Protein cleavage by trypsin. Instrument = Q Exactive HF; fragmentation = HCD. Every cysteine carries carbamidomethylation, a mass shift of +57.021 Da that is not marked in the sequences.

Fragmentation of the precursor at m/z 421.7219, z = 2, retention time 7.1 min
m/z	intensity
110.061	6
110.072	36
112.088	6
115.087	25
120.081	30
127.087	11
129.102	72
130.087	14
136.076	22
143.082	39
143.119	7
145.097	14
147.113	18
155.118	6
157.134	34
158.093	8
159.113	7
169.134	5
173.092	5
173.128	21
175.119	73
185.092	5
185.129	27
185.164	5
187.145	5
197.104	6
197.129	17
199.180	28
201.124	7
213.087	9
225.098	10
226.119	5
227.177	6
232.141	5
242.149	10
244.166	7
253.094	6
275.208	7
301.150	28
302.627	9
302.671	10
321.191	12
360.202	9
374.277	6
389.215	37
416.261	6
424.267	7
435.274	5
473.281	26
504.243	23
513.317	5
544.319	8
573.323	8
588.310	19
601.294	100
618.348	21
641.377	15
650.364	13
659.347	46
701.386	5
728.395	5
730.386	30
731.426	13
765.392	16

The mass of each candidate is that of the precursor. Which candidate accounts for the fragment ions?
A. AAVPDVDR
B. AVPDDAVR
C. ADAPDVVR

Answer A: AAVPDVDR.

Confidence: 98%
Annotated peaks: y(5) at 601.29 | y(1) at 175.12 | b(2) at 143.08 | y(3) at 389.22 | y(5)++ at 301.15 | a(2) at 115.09 | y(4) at 504.24 | b(4)-H2O at 321.19 | b(3) at 242.15 | y(1)-NH3 at 158.09 | immonium R-NH3 at 112.09